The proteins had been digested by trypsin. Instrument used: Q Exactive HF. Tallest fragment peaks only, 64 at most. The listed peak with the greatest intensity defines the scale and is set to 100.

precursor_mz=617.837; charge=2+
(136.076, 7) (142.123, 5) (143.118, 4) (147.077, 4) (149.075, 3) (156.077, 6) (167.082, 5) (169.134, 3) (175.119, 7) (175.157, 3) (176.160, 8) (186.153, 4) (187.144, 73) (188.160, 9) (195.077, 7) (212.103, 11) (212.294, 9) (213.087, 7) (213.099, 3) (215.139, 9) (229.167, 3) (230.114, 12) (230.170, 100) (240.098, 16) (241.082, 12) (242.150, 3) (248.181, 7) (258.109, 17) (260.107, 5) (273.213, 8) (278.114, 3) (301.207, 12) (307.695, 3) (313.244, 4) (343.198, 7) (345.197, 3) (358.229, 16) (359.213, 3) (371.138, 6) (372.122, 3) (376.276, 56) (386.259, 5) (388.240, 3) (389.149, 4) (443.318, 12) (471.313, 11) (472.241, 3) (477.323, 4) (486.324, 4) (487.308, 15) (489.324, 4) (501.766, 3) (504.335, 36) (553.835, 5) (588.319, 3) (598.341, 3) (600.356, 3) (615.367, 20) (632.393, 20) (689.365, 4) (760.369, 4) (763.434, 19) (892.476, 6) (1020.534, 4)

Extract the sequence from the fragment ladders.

In neutral form, the 2+ precursor at m/z 617.837 has a mass of 1233.659 Da.

Series: y; read from: C-terminus; start: water plus a proton (19.018):
y1 376.276: +357.258 = K(+229.16)
y2 504.335: +128.059 = Q
y3 632.393: +128.058 = Q
y4 763.434: +131.041 = M
y5 892.476: +129.042 = E
y6 1020.534: +128.058 = Q
The whole peptide (MH+) lies 214.13 above the last y ion, matching a mass that would fit L/I + T

b fragments, read from the N-terminus, starting with one proton (1.007):
b2 215.139: +214.132 = a mass that would fit L/I + T
b3 343.198: +128.059 = Q
b4 472.241: +129.043 = E

Combined: (214.132 Da)QEMQQK(+229.16). These steps give only the mass of each gap.

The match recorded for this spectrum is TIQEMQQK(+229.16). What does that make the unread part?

TI accounts for the 214.132 gap (calc. 214.132).
Whole peptide: calculated 1233.659 Da, measured 1233.659.

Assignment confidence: 0.99
Peak annotations: 187.144: a2 | 215.139: b2 | 230.170: intact tag | 343.198: b3 | 371.138: int QEM-H2O | 376.276: y1 | 389.149: int QEM | 472.241: b4 | 486.324: y2-H2O | 487.308: y2-NH3 | 501.766: y6-H2O++ | 504.335: y2 | 615.367: y3-NH3 | 632.393: y3 | 763.434: y4 | 892.476: y5 | 1020.534: y6